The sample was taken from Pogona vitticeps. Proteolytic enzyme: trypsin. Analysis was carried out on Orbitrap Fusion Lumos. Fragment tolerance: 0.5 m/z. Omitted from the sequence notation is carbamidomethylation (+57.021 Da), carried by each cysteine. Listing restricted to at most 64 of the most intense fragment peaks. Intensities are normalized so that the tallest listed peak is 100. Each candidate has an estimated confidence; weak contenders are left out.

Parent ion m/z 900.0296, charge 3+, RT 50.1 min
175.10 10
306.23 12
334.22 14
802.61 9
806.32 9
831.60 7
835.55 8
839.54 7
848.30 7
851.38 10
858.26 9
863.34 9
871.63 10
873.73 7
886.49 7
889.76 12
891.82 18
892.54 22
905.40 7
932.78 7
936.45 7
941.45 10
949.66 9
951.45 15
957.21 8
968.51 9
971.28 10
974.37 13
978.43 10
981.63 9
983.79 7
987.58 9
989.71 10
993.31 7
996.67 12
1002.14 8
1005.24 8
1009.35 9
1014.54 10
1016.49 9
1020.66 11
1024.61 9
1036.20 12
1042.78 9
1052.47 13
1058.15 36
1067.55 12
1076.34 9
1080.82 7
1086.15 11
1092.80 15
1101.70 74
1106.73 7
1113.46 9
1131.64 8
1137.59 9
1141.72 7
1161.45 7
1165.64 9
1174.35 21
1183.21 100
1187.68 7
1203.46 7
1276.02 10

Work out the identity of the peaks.
ion	m/z
y1	175.10
y7	951.45
y12++	806.32
y13++	863.34
y14++	891.82
y15++	949.66
y17++	1058.15
y18++	1101.70
y19++	1183.21
y20++	1276.02
y20+++	851.38
b2	334.22
b16++	989.71
y16-H2O++	1020.66
a2	306.23

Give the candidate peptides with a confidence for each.
  FWYSGCDGNQNRFDTEEECQR 99%

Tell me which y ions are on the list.
y1, y7, y12, y13, y14, y15, y17, y18, y19 and y20.

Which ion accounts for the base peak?
m/z 1183.21 is assigned as y19++, that is, the last 19 residues (YSGCDGNQNRFDTEEECQR), charge 2+.

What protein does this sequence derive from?
Collagen alpha-1(XXVIII) chain (COL28A1, A0A6J0SRE5), residues 1145 to 1165.